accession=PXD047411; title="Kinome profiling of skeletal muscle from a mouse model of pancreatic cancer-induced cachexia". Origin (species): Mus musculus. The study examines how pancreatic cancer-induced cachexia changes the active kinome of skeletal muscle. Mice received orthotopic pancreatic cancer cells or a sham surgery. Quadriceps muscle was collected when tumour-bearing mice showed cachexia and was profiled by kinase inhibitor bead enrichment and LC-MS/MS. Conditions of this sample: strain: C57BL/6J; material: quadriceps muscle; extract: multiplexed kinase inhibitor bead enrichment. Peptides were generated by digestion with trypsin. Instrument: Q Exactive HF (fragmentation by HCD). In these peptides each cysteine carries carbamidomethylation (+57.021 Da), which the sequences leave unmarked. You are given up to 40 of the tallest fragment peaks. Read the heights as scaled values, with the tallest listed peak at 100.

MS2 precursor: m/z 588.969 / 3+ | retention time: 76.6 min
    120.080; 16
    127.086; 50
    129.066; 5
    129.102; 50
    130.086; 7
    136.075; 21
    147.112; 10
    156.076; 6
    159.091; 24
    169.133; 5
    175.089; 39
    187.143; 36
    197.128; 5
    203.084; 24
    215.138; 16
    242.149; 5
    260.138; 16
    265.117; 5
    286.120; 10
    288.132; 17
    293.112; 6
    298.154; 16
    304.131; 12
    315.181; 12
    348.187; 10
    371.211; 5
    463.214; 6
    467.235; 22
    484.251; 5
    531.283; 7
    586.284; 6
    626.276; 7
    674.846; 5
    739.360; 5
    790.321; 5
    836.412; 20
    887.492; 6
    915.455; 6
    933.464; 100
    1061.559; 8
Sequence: AMTITWKPPLYDGGSK
Confidence: secure
Alternatives: n/a
Calculated mass: 1763.8916 Da; Bond coverage: 11 of 15; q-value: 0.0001; Protein match: Titin (Ttn, A2ASS6); Precursor neutral mass: 1763.885 Da; Residues the ladder does not order: A1-M2, T5-W6, G13-S15
Interpreted peaks:
933.464  y9
129.102  y1-H2O
175.089  a2
187.143  TI-CO internal
159.091  immonium W
203.084  b2
467.235  y9++
136.075  immonium Y
836.412  y8
288.132  TW internal
215.138  TI internal
260.138  TW-CO internal
304.131  b3
315.181  WK internal
286.120  b3-H2O
348.187  y4
147.112  y1
1061.559  y10
531.283  y10++
626.276  y6
130.086  y1-NH3
915.455  y9-H2O
463.214  y5
586.284  PPLYD internal
197.128  TI-H2O internal
739.360  y7
674.846  y12++